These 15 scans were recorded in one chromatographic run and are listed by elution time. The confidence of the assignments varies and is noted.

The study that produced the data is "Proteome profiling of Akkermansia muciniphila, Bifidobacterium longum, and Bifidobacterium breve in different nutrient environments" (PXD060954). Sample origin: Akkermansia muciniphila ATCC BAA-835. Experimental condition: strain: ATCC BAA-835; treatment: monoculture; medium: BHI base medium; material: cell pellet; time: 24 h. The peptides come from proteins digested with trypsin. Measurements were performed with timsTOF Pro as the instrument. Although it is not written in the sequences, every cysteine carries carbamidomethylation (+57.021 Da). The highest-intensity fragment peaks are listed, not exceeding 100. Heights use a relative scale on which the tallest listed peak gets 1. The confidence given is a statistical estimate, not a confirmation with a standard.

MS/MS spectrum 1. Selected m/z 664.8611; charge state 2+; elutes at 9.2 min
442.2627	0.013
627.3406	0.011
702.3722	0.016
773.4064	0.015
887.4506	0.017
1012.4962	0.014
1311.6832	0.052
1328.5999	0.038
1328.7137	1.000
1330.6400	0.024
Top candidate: KEALNAAEANVAK
Certainty: 0.90
Alternatives: none
Modified residues: none
Mass error: -1.5 ppm
Protein's organism: Akkermansia muciniphila
Peaks accounted for:
ion	m/z
prec	1328.71
y9	887.45
y7	702.37
y8	773.41
b10	1012.50
b4	442.26
b6	627.34

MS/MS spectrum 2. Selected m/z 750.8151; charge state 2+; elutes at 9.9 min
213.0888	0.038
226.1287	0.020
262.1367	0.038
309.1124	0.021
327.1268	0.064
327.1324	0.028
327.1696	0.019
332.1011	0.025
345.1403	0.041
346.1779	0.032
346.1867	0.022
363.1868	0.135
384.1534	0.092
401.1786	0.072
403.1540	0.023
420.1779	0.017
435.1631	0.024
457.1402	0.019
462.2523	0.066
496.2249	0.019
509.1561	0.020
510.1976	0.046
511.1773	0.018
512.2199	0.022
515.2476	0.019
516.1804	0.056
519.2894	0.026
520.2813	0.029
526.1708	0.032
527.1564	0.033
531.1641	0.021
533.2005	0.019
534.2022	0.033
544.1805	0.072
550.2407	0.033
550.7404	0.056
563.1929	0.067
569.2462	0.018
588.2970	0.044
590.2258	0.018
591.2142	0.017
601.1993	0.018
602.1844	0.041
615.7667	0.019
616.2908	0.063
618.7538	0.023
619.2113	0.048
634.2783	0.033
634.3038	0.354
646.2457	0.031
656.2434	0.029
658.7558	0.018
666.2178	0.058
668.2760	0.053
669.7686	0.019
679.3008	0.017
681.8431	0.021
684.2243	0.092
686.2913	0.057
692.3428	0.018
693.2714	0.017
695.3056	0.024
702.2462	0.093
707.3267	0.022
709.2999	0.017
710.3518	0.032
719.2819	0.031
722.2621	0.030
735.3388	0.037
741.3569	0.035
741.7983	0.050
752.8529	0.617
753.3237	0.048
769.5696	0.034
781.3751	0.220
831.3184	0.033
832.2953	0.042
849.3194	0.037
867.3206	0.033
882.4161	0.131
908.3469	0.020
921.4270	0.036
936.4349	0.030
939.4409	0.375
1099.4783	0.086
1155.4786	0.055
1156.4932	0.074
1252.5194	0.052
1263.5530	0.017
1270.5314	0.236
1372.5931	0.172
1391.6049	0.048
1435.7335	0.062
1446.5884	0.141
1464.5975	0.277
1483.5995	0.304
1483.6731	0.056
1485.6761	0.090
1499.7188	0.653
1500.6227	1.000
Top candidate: ETNGCGTFN[Deamidated]GVTDK
Certainty: 0.98
Alternatives: none
Modified residues: deamidation on N9
Mass error: -2.8 ppm
Protein's organism: Akkermansia muciniphila
Peaks accounted for:
ion	m/z
prec	1500.62
y9	939.44
y6	634.30
y12	1270.53
y7	781.38
y3	363.19
y8	882.42
b7-H2O	702.25
b4-H2O	384.15
y10	1099.48
y11	1156.49
b5-H2O	544.18
y4	462.25
y6-H2O	616.29
y13++	686.29
y12-H2O	1252.52
prec-H2O++	741.80
b6	619.21
b6-NH3	602.18
b3	345.14
y2	262.14
b2-H2O	213.09
b8-H2O	849.32
y9-H2O	921.43
y10++	550.24
b8	867.32
b3-H2O	327.13
NGC internal	332.10
b6-H2O	601.20
a6	591.21

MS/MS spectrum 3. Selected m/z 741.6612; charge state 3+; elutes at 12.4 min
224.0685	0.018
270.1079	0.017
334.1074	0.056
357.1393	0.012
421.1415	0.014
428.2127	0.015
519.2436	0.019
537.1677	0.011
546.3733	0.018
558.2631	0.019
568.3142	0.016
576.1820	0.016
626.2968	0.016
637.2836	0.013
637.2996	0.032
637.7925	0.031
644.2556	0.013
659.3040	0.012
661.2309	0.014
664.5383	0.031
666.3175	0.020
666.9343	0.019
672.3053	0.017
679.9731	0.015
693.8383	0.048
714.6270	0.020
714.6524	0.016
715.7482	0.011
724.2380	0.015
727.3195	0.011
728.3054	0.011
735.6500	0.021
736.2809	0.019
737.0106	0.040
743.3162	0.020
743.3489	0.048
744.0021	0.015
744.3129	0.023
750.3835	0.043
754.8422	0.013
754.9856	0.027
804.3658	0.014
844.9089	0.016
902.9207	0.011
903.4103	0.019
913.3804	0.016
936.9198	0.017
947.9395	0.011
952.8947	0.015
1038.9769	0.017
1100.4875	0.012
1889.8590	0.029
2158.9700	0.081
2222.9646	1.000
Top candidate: M[Oxidation]GESDGMLISADRNPNTN[Deamidated]GAR
Certainty: 0.75
Alternatives: none
Peaks accounted for:
ion	m/z
b3	334.11
y13++	693.84
y14++	750.38
y12++	637.30
y18	1889.86
prec-H2O+++	735.65
b17++	903.41
y10++	558.26
y5	519.24
y18-NH3++	936.92
b3-CH4SO	270.11
b7	724.24
b4	421.14
b4-CH4SO	357.14

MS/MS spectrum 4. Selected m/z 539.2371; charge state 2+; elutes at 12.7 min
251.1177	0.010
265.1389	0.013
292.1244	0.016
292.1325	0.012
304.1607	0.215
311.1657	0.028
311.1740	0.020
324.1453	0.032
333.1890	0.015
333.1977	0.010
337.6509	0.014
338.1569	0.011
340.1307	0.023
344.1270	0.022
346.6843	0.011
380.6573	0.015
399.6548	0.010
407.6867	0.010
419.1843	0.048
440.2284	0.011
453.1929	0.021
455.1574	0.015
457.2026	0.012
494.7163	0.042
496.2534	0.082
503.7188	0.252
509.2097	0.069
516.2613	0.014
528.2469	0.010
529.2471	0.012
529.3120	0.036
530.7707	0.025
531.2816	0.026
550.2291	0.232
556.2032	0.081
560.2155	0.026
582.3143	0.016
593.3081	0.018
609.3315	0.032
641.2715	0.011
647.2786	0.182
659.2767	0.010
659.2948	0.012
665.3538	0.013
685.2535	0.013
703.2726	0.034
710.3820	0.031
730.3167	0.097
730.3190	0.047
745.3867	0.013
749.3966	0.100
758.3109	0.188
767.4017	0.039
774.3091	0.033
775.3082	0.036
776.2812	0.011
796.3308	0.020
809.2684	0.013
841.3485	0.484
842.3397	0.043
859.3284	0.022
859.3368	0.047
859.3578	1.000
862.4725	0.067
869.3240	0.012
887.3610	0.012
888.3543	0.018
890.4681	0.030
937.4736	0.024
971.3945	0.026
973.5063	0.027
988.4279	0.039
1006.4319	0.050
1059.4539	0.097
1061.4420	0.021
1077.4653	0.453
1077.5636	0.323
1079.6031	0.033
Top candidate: AFET[Dehydrated]PMDER
Certainty: 0.85
Alternatives: AFE[Dehydrated]TPMDER, probability 0.05
Localization is not certain.
Modified residues: dehydration on T4
Mass error: -0.0 ppm
Protein's organism: Akkermansia muciniphila
Peaks accounted for for the leading candidate:
ion	m/z
y7	859.36
y7-H2O	841.35
prec	1077.47
y8++	503.72
y4	550.23
y2	304.16
y5	647.28
y8	1006.43
y3	419.18
y6	730.32
y7-NH3	842.34
y8-H2O++	494.72
y8-H2O	988.43
b7	774.31
y5++	324.15
PMD internal	344.13
b6-H2O	641.27
b6	659.28
b5	528.25

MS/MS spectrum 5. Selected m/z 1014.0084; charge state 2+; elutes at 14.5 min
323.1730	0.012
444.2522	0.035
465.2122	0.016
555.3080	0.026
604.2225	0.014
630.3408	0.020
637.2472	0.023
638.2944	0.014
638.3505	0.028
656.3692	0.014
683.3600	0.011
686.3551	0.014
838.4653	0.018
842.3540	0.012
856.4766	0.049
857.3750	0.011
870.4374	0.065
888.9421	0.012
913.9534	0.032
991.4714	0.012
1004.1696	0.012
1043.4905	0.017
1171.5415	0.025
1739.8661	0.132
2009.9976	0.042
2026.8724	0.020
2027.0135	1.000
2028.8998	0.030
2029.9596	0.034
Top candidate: LSSPGITSIGANN[Deamidated]QGANPTAR
Certainty: 0.40
Alternatives: LSSPGITSIGAN[Deamidated]NQGANPTAR, probability 0.40; LSSPGITSIGANNQ[Deamidated]GANPTAR, probability 0.05
Localization is not certain.
Protein's organism: Akkermansia muciniphila
Peaks accounted for for the leading candidate:
ion	m/z
prec	2027.01
y18	1739.87
y18++	870.44
b9	856.48
y4	444.25
y19++	913.95
b7-H2O	638.35
b6	555.31
y12	1171.54
b9-H2O	838.47
y10	1043.49
y7	686.36
b7	656.37

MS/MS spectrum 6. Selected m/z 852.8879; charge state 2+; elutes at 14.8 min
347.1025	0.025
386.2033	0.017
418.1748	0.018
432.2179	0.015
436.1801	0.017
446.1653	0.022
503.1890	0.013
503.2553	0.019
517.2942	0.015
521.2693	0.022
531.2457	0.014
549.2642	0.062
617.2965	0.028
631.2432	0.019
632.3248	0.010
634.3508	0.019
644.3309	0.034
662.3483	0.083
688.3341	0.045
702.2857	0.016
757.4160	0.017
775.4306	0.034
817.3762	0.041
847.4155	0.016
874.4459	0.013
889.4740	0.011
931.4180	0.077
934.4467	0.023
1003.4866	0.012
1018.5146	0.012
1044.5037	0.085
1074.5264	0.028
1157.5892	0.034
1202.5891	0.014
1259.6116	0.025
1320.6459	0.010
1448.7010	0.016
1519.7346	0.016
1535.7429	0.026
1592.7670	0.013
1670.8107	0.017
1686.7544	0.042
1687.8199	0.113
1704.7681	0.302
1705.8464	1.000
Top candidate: CADVGQAEELDGLEAK
Certainty: 0.90
Alternatives: none
Modified residues: only the fixed ones
Mass error: -3.5 ppm
Protein's organism: Akkermansia muciniphila
Peaks accounted for:
ion	m/z
prec	1704.77
y10	1074.53
b3	347.10
y12	1259.61
b4	446.17
b6	631.24
a4	418.17
b7	702.29
y5	517.29
y11	1202.59
y8	874.45
b5	503.19
y9	1003.49
y6	632.32

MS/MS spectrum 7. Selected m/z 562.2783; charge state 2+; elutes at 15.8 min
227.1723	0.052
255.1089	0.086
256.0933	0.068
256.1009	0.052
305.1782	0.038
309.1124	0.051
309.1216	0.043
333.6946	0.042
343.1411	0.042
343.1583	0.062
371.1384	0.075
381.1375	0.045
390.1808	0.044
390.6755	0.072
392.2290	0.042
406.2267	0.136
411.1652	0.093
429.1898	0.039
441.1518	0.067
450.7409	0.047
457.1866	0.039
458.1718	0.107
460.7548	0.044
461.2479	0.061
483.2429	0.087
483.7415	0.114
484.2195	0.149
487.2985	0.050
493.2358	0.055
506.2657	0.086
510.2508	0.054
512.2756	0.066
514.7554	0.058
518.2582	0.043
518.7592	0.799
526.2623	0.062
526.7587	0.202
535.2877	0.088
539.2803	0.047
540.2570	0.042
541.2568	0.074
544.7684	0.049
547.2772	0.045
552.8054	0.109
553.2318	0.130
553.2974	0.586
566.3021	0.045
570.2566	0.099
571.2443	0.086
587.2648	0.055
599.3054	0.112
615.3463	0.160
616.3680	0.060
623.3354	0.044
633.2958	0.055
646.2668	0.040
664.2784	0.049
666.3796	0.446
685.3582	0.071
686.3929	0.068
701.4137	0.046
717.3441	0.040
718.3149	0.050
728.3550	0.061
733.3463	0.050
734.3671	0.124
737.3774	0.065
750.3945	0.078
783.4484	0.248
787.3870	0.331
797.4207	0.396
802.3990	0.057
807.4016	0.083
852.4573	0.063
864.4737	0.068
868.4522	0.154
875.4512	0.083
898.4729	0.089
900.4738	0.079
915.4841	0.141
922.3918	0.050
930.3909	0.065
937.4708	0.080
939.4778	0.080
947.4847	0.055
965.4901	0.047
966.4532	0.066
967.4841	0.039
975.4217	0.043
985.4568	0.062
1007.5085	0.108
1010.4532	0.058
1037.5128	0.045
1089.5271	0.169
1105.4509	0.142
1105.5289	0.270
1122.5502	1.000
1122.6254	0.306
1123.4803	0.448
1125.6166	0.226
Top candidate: N[Ammonia-loss]ASAMLFTSAK
Certainty: 0.40
Alternatives: none
Peaks accounted for:
ion	m/z
y5	553.30
y6	666.38
y7	797.42
y8	868.45
y4	406.23
b5	458.17
y5-H2O	535.29
b6	571.24
y9-H2O	937.47
b3	256.09
b5-NH3	441.15
b7	718.31
b4-H2O	309.12
y6++	333.69
y3	305.18

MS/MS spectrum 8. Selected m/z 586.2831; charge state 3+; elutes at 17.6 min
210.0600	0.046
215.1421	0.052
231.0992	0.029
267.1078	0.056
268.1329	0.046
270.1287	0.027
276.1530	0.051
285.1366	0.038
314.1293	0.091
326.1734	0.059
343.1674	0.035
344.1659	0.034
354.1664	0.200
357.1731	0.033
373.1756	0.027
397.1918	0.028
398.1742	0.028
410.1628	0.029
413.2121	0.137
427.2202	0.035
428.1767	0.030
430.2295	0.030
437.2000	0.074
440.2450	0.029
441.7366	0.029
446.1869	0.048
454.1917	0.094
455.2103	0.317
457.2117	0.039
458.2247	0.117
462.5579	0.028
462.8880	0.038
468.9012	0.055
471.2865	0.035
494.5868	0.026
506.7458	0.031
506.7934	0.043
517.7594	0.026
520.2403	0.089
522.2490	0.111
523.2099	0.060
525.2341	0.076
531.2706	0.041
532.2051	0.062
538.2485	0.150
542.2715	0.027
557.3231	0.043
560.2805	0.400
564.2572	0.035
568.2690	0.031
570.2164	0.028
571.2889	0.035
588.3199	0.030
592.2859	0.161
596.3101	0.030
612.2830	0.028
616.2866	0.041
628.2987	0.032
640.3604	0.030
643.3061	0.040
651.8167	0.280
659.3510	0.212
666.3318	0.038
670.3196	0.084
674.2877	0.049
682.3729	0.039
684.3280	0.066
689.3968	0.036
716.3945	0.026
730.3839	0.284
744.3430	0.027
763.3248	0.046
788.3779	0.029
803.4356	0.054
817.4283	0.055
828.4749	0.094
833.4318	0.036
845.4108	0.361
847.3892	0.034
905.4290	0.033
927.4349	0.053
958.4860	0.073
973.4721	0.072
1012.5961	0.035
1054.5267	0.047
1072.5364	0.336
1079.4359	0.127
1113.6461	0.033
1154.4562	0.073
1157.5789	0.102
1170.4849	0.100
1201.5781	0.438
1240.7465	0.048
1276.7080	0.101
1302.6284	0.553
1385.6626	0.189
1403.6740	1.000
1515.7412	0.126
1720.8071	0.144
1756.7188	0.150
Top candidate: [Glu->pyro-Glu]-EEITTEGGLDAVFHEK
Certainty: 0.70
Alternatives: none
Peaks accounted for:
ion	m/z
y13	1403.67
y12	1302.63
y11	1201.58
y4	560.28
y7	845.41
y10	1072.54
b4	455.21
y6	730.38
y12++	651.82
y5	659.35
b3	354.17
y13-H2O	1385.66
y11-H2O++	592.29
b5-H2O	538.25
y3	413.21
b4-H2O	437.20
y8	958.49
a3	326.17
HE internal	267.11
y2	276.15
y10-H2O	1054.53
y12-NH3++	643.31
EGGL internal	357.17
y4-H2O	542.27

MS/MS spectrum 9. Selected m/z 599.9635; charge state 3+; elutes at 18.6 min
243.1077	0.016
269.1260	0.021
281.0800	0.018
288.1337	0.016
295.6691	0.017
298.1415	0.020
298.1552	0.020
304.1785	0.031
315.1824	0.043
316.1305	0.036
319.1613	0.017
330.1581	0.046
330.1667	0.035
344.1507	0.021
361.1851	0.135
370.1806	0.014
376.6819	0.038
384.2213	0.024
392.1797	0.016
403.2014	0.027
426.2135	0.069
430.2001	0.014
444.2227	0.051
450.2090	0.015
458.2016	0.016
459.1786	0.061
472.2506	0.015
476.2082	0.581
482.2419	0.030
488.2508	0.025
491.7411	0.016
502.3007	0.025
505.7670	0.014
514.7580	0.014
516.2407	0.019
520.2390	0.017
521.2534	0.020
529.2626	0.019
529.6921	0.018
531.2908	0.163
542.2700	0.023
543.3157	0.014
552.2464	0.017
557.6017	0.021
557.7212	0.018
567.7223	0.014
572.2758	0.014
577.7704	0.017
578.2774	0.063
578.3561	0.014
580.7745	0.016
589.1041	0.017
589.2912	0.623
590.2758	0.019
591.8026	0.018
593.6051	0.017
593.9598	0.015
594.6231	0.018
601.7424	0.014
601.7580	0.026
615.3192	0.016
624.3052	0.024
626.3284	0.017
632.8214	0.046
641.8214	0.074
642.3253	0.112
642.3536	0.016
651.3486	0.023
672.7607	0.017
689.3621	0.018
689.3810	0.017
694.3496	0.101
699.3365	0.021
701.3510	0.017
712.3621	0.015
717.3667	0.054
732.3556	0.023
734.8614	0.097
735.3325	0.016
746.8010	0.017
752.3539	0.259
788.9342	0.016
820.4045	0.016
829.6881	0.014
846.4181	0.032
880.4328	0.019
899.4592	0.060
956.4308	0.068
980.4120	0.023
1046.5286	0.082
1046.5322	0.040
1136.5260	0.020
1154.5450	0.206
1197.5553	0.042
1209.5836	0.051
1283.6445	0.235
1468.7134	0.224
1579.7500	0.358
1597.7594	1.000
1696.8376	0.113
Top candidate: TVEWKPTGFYLN[Deamidated]GER
Certainty: 0.99
Alternatives: none
Modified residues: deamidation on N12
Mass error: -2.6 ppm
Protein's organism: Akkermansia muciniphila
Peaks accounted for:
ion	m/z
y13	1597.76
y5	589.29
y4	476.21
y13-H2O	1579.75
y6	752.35
y12	1468.71
y10	1154.55
y3	361.19
y14	1696.84
y11++ isotope	642.33
y12++	734.86
y11++	641.82
EWK-H2O internal	426.21
y8	956.43
y4-NH3	459.18
b8	899.46
EWK internal	444.22
b10	1209.58
y11-H2O++	632.82
WK internal	315.18
b9	1046.53
y6++	376.68
EW internal	316.13
b3	330.17
a4	488.25
KPTG internal	384.22
y3-NH3	344.15
y10-H2O	1136.53
b4	516.24
y10++	577.77
y9-H2O++	520.24
b5-H2O	626.33
YLN[Deamidated] internal	392.18
y4-H2O	458.20
EW-CO internal	288.13
y6-NH3	735.33
prec-H2O+++	593.96
y7++	450.21
b9-H2O++	514.76
y5-NH3	572.28

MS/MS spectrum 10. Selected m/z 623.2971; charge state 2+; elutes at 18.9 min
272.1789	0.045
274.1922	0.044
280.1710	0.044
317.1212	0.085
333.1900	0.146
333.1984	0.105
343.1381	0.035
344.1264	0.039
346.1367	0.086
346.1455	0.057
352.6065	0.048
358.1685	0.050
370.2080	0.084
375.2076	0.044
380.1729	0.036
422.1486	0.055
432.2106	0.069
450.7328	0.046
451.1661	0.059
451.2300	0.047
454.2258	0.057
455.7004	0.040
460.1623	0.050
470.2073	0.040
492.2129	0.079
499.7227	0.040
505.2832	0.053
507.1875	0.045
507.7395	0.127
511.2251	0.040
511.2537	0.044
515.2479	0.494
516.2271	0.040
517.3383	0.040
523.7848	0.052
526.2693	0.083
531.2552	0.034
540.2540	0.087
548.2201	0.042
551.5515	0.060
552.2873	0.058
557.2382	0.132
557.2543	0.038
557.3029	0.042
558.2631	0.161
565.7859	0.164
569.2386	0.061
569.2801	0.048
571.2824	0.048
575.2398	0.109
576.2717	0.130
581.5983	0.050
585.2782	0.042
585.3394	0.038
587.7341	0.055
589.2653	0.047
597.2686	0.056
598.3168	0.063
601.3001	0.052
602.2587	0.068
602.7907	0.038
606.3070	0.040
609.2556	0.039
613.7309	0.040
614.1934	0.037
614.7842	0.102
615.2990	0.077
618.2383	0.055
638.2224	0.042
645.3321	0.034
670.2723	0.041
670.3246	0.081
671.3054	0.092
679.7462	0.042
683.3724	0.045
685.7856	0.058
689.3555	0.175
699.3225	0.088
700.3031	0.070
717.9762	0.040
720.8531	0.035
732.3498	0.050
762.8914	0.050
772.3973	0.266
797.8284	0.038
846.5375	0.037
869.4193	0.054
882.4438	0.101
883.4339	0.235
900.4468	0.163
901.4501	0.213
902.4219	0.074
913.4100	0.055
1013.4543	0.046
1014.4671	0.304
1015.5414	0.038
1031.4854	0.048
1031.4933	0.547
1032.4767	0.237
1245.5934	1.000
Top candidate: DVMQT[Dehydrated]IGADWK
Certainty: 0.65
Alternatives: DVMQTIGAD[Dehydrated]WK, probability 0.25
Localization is not certain.
Protein's organism: Akkermansia muciniphila
Peaks accounted for for the leading candidate:
ion	m/z
prec	1245.59
y9	1031.49
y9-NH3	1014.47
y7	772.40
y8-NH3	883.43
y6	689.36
y10++	565.79
y8	900.45
y5-H2O	558.26
y2	333.19
b5	557.24
y5	576.27
y9-NH3++	507.74
prec-NH3++	614.78
y8-H2O	882.44
b6	670.32
b3	346.15
b9	913.41
y8++ isotope	451.23
y8++	450.73

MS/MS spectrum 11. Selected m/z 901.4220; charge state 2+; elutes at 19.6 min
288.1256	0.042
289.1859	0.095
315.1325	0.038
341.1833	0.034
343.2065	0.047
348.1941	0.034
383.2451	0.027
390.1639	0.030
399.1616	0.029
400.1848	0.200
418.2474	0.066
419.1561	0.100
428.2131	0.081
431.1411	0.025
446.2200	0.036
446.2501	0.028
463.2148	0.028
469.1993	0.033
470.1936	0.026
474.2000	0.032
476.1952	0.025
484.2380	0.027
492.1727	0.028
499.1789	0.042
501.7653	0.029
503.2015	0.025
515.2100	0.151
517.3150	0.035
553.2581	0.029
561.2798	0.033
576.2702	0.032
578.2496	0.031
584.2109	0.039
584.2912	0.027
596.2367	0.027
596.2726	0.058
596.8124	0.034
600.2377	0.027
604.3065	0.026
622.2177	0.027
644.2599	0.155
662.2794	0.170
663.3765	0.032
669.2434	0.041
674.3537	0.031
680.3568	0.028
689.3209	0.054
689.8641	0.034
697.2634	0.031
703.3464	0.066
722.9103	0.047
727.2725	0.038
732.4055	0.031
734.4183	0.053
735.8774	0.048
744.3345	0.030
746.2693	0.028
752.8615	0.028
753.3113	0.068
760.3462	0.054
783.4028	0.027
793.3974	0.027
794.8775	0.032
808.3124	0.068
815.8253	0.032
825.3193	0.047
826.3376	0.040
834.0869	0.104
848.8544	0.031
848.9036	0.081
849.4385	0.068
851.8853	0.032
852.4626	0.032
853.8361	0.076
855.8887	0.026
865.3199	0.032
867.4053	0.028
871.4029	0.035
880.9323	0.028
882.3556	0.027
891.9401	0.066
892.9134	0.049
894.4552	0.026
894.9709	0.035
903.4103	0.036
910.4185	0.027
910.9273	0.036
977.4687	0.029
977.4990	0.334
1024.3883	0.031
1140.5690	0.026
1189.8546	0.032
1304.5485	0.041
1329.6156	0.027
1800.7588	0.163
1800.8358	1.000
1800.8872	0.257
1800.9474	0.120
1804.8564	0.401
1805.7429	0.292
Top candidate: VNADDFYGADAFVQAAK
Certainty: 0.99
Alternatives: none
Modified residues: none
Mass error: -1.3 ppm
Protein's organism: Akkermansia muciniphila
Peaks accounted for:
ion	m/z
y10	977.50
b4	400.18
b6	662.28
b6-H2O	644.26
b5	515.21
y3	289.19
y8	849.44
b7-NH3	808.31
y7	734.42
prec-NH3++	892.91
y6	663.38
y15++	794.88
y16++	851.89
b8-NH3	865.32
b8	882.36
y11	1140.57

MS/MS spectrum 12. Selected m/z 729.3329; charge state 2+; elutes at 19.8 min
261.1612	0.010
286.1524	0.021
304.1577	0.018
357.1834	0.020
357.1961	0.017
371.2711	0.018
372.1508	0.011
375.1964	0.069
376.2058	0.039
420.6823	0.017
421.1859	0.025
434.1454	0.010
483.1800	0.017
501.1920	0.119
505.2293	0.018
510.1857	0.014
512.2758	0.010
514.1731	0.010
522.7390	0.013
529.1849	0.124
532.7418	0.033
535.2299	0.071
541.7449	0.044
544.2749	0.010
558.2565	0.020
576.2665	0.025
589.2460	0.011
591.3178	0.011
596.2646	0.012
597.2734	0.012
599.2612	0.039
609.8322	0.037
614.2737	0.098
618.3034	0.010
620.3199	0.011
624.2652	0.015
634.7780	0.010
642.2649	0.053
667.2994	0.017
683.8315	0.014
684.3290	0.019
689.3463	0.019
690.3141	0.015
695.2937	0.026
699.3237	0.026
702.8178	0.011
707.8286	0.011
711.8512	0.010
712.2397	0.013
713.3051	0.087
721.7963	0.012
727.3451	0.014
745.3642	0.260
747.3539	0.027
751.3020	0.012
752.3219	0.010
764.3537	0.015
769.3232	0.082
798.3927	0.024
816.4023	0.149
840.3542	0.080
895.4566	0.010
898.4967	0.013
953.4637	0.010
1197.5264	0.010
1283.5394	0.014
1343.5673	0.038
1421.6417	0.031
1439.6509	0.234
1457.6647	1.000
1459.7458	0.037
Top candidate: none found

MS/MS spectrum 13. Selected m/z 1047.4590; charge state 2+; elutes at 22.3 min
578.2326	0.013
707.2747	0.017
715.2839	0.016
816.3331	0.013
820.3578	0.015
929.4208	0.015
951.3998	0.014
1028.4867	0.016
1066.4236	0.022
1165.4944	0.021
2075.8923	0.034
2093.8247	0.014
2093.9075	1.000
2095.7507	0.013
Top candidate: LN[Deamidated]GDAQDTIVDMLENCER
Certainty: 0.80
Alternatives: none
Peaks accounted for:
ion	m/z
prec	2093.91
y8	1066.42
y9	1165.49
y5	707.27
b7	715.28
b10	1028.49
y6	820.36
b9	929.42
y7	951.40
b8	816.33
y4	578.23

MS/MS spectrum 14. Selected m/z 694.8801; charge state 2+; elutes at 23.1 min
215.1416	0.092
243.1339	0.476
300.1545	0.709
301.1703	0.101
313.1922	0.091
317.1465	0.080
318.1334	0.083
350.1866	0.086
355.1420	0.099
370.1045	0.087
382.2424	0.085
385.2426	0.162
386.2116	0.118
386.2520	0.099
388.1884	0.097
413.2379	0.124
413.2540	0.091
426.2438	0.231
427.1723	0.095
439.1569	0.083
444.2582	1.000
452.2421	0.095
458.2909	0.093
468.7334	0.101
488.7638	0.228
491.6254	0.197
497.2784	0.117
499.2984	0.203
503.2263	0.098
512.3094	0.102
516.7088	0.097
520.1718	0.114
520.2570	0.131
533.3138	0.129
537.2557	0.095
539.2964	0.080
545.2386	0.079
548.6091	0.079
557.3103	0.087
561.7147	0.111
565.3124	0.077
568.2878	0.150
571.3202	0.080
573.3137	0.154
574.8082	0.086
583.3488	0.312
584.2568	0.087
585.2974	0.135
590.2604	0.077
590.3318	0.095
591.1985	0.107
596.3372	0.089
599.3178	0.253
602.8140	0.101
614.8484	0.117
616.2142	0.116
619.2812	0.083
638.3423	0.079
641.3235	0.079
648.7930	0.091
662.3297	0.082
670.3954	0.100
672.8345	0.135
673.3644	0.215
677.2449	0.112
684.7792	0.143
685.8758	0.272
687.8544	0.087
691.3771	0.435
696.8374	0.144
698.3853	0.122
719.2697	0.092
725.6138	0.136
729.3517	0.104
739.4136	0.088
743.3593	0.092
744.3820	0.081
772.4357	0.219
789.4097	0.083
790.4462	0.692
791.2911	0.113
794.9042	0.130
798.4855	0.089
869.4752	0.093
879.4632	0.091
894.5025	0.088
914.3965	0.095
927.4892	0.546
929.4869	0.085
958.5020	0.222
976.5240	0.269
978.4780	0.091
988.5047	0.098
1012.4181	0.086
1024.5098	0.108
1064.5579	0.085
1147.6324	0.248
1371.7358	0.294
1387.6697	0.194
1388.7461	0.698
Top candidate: LEGLWVTQW[Oxidation]LK
Certainty: 0.55
Alternatives: none
Peaks accounted for:
ion	m/z
y3-H2O	444.26
b3	300.15
prec	1388.75
y6	790.45
b8	927.49
b2	243.13
y5	691.38
prec-H2O++	685.88
y7	976.52
b5	599.32
y7++	488.76
y7-H2O	958.50
y6-H2O	772.44
y5-H2O	673.36
a4	385.24
b4	413.24
b6	698.39
a6	670.40
y4	590.33
a2	215.14
a5	571.32
y10++	638.34
y9-NH3++	565.31

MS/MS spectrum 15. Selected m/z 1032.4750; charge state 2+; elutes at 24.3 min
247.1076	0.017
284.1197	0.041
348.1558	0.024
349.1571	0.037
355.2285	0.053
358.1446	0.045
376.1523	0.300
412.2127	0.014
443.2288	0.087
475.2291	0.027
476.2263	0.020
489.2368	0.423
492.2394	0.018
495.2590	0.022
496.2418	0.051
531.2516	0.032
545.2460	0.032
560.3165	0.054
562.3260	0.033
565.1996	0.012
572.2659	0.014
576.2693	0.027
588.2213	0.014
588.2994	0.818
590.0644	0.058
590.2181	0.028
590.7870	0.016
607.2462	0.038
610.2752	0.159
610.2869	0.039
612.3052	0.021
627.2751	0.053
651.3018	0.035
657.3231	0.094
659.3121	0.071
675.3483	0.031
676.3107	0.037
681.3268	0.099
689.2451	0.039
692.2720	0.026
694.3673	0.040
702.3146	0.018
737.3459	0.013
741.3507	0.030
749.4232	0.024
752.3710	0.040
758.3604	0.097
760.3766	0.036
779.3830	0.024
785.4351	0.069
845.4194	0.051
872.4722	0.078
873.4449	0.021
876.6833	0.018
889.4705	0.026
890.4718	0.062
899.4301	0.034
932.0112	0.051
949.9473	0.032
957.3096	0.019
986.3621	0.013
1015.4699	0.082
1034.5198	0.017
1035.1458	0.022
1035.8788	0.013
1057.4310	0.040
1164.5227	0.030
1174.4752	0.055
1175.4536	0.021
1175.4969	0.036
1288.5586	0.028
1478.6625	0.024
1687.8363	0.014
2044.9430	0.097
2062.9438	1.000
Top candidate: M[Oxidation]DILVSTLCDFAADYQGK isolated at M+1
Certainty: 0.99
Alternatives: none
Modified residues: oxidation on M1
Protein's organism: Akkermansia muciniphila
Peaks accounted for:
ion	m/z
prec	2062.94
b5	588.30
b4	489.24
b3	376.15
y6	681.33
b7-H2O	758.36
b6-H2O	657.32
b8 isotope	890.47
y10	1174.48
a5	560.32
b3-H2O	358.14
y7	752.37
y5	610.29
y8	899.43
y17-NH3++	949.95
b6	675.35
b10	1164.52
b8	889.47
a3	348.16
y4	495.26